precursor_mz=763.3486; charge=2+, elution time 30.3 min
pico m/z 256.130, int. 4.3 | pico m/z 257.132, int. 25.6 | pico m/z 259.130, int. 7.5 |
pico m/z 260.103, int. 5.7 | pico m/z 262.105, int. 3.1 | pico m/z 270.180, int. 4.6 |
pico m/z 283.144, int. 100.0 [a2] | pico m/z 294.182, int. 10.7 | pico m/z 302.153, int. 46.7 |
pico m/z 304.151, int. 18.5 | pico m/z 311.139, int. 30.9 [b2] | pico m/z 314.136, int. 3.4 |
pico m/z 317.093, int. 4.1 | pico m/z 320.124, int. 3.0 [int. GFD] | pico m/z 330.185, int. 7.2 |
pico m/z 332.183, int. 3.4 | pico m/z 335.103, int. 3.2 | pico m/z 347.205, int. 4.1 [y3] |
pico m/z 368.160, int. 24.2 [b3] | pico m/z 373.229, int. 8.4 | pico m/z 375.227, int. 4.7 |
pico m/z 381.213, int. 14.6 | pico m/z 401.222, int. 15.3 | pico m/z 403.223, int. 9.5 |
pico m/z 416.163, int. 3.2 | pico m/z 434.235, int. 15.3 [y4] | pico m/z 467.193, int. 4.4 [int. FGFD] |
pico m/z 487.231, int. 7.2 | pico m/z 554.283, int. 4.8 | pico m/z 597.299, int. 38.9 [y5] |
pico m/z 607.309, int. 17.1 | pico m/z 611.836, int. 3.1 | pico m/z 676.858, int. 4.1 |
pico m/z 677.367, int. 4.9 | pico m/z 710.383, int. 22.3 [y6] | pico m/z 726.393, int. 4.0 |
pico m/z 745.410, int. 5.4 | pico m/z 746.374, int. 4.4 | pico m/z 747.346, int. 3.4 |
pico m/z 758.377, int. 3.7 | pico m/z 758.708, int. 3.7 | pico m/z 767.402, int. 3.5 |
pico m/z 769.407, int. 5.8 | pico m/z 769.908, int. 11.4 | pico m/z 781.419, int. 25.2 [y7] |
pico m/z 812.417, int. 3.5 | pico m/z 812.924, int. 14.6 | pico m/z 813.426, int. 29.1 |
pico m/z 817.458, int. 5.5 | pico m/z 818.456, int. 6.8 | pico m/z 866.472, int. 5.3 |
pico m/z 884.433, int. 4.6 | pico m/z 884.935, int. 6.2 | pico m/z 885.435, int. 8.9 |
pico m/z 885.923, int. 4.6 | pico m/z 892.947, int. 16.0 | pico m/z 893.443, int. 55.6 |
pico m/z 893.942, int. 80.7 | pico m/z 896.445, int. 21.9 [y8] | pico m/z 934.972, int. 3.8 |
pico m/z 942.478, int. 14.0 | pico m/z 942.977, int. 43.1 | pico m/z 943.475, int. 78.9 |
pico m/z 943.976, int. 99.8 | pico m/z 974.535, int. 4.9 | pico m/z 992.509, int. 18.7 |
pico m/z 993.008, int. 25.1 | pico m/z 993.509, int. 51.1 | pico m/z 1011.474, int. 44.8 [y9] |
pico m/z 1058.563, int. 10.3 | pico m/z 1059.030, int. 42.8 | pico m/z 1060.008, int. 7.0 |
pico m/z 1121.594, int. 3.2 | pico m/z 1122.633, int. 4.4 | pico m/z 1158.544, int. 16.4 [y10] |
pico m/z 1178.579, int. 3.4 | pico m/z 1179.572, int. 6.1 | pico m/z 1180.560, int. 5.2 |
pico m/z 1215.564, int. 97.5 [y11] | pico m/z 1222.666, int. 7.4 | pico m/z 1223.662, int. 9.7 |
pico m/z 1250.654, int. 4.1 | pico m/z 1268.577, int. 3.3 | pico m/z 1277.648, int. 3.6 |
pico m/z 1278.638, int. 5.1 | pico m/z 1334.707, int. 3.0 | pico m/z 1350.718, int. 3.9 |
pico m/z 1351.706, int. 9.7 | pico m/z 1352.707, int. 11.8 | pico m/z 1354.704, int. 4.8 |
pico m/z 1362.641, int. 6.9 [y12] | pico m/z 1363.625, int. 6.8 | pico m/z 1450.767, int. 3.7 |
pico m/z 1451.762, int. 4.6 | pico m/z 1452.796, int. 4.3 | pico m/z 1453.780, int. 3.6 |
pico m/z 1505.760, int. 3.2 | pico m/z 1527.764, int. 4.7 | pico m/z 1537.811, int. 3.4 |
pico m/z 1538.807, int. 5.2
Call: YFGFDDAIYSTAR, probability 99%
Molecular formula: C71H96N16O22; Monoisotopic mass: 1524.6885 Da; Bond coverage: 10 of 12; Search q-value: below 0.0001; Taxon: Myxococcus xanthus; Observed mass: 1524.683 Da

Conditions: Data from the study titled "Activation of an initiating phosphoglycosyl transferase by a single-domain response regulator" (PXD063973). The sample originates from Myxococcus xanthus DK 1622. Sample details: strain: DK1622 background; material: cells. Protein cleavage by trypsin. How were the spectra acquired? On Orbitrap Exploris 480, using HCD.